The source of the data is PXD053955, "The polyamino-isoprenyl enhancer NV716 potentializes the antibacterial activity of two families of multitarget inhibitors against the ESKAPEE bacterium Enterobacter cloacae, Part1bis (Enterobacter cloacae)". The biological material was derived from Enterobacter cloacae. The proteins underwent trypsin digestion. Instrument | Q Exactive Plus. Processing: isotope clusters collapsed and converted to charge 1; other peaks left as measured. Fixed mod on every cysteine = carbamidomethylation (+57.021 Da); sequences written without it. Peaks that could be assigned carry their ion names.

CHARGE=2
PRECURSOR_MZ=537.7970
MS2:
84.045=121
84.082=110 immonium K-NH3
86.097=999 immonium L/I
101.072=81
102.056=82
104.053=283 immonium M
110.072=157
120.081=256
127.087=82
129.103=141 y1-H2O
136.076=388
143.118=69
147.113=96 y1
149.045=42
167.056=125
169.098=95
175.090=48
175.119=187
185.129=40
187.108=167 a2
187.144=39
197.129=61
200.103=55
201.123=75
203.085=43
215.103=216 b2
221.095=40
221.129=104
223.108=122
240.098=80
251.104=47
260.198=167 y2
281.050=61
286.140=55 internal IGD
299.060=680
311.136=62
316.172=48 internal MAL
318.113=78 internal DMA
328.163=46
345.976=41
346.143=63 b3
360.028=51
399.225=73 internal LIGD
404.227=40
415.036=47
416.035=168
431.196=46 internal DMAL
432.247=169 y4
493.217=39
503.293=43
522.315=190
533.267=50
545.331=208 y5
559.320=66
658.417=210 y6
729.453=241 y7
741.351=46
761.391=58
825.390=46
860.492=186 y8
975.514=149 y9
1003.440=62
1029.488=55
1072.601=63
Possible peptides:
#1 VDMALIGDIK: 99%
Modifications: none
Chemical formula: C47H83N11O15S
Error: +0.3 ppm
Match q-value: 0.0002
Organism: Enterobacter cloacae
Measured neutral mass: 1073.579 Da